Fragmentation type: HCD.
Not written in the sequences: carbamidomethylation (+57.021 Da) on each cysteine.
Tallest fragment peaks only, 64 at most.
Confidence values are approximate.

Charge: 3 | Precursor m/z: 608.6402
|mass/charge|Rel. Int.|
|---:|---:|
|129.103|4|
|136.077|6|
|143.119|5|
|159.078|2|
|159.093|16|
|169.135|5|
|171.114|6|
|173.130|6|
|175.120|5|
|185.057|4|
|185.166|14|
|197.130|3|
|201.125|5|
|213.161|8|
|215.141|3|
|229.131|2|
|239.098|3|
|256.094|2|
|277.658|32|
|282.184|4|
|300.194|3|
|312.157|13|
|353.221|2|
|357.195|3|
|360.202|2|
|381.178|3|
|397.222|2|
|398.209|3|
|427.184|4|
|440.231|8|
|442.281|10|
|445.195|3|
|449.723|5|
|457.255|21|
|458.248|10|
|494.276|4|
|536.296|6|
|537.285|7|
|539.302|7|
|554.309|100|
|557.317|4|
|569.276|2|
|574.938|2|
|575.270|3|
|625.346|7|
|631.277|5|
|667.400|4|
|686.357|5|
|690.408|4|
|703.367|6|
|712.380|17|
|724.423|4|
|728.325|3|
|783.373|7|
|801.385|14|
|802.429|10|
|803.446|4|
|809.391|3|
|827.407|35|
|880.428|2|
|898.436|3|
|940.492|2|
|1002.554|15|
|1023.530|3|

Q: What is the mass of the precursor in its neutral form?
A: 1822.899 Da, where the mass equals 3 times (m/z − 1.00728).

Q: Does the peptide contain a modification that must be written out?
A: Modifications to report: none.

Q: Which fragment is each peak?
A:
mz,ion
143.12,a2
159.08,internal SA
159.09,Imm-W
169.14,internal PV-CO
171.11,b2
173.13,internal TV-CO
175.12,y1
197.13,internal PV
201.13,internal TV
229.13,y4++
277.66,y5++
312.16,internal DPV
357.20,b3
360.20,y3
427.18,internal DPVD
440.23,b4-H2O
445.20,internal TVED
457.26,y4
458.25,b4
537.29,y5-NH3
539.30,b5-H2O
554.31,y5
557.32,b5
625.35,y6
686.36,b6
712.38,y7
783.37,b7-H2O
801.39,b7
809.39,y8-H2O
827.41,y8
880.43,b8-H2O
898.44,b8
1023.53,y10

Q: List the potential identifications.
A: VAWTVEDPVDSAPPGQR, probability 99%

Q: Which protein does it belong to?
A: Mitotic interactor and substrate of PLK1 (MISP, Q8IVT2), residues 616 to 632.

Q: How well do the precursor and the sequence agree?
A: The m/z should be 608.6356 in theory, so the error is +7.6 ppm.

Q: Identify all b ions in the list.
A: b2, b3, b4, b5, b6, b7 and b8.

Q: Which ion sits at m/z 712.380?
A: The ion observed at m/z 712.380 is y7. It represents the last 7 residues (SAPPGQR), charge 1+.